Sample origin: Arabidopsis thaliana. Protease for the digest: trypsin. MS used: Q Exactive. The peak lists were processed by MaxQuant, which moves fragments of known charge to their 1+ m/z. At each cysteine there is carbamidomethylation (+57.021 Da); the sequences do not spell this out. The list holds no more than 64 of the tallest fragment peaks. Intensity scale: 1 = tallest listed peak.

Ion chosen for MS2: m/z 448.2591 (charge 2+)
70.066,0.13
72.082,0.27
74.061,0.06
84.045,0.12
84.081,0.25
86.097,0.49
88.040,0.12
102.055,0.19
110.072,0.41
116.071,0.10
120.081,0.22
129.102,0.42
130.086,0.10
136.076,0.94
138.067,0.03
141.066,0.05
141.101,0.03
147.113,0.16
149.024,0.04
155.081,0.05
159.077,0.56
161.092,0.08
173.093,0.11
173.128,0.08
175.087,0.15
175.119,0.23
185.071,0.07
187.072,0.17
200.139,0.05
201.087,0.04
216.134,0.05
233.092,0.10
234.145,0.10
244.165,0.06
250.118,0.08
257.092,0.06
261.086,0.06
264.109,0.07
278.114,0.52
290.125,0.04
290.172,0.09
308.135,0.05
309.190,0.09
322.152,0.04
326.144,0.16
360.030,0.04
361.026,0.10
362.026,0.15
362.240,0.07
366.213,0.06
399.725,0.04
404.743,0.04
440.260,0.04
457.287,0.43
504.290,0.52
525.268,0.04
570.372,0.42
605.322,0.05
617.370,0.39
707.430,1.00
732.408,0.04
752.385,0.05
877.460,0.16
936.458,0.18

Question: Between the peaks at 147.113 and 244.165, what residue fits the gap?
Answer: A gap of 97.052 fits proline (P), residue mass 97.053.

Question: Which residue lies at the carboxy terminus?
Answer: Lysine, K.

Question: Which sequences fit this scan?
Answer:
1. STHLGRPK (confidence 99%)

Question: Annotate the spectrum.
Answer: immonium P = 70.066; immonium T = 74.061; immonium K-NH3 = 84.081; immonium L/I = 86.097; immonium H = 110.072; y1-H2O+ = 129.102; y1-NH3+ = 130.086; y1+ = 147.113; a2+ = 161.092; y2+ = 244.165; b3-H2O+ = 308.135; b3+ = 326.144; y7++ = 404.743; y4-NH3+ = 440.260; y4+ = 457.287; y5+ = 570.372; y6+ = 707.430

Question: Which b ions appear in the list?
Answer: b3.

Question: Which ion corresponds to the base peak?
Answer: The peak at m/z 707.430 is the ion y6+, which here means the last 6 residues (HLGRPK), charge 1+.

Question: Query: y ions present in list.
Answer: y1, y2, y4, y5, y6 and y7.